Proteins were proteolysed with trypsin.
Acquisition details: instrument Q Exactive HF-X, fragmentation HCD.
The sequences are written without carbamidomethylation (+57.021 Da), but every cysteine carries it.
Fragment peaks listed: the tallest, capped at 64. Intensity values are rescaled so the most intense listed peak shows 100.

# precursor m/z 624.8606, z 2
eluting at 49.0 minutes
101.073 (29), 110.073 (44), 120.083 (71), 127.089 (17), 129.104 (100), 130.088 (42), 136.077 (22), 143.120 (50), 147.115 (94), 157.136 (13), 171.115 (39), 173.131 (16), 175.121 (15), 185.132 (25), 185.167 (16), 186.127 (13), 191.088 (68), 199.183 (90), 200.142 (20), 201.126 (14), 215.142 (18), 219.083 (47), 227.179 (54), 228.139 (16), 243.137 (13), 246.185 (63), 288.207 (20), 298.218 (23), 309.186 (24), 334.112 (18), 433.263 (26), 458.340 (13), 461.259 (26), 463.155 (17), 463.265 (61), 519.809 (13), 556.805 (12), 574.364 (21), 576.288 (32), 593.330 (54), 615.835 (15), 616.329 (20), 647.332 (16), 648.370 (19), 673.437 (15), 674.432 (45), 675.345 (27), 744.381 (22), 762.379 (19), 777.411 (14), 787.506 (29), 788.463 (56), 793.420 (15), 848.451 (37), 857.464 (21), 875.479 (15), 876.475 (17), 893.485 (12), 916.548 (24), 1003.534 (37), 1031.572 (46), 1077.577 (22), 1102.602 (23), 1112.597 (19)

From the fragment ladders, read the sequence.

Precursor (2+) at m/z 624.8606: neutral mass 1247.707 Da.

y series | from C-terminus | start H2O + H+ (19.018):
y1 147.115: +128.097 = K
y2 246.185: +99.070 = V
y ion 574.364: +328.179 = an unresolved gap
y ion 673.437: +99.073 = V
y ion 788.463: +115.026 = D
Spacing between the final y ion and MH+: 460.25 = an unresolved gap

We read the b series from the N-terminus, starting from a proton (1.007):
b ion 461.259: +460.252 = an unresolved gap
b ion 576.288: +115.029 = D
b ion 762.379: +186.091 = possibly W, or S + V
b ion 875.479: +113.100 = L/I
b ion 1003.534: +128.055 = Q
b ion 1102.602: +99.068 = V
From the last b ion to the whole peptide (MH+ - H2O): 128.10 = K

Between the cleavages of b 762.379 and y 574.364, by the precursor mass: 87.02 = S

Partial sequence: <460.252>DVSLQVK. Each L may be isoleucine.

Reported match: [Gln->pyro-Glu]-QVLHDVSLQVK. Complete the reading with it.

[Gln->pyro-Glu]-QVLH weighs 460.243, for the gap of 460.252.
The whole peptide comes to 1247.687 Da, against 1247.707 measured.

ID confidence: 99%
Labelled peaks: y1+ at 147.115, y2+ at 246.185, y5+ at 574.364, y6+ at 673.437, y7+ at 788.463, y8++ at 463.265, y9++ at 519.809, b4+ at 461.259, b5+ at 576.288, b7+ at 762.379, b8+ at 875.479, b9+ at 1003.534, b10+ at 1102.602, y1-H2O+ at 129.104, y1-NH3+ at 130.088, b7-H2O+ at 744.381, b8-H2O+ at 857.464, a4+ at 433.263, imm Q at 101.073, imm H at 110.073, b8+ 13C at 876.475
Likely also present: M[Oxidation]ADELSELVVK (2+), giving b2+ at 219.083, b3+ at 334.112, y4+ at 458.340, b4+ at 463.155, y7+ at 787.506, y8+ at 916.548, y9+ at 1031.572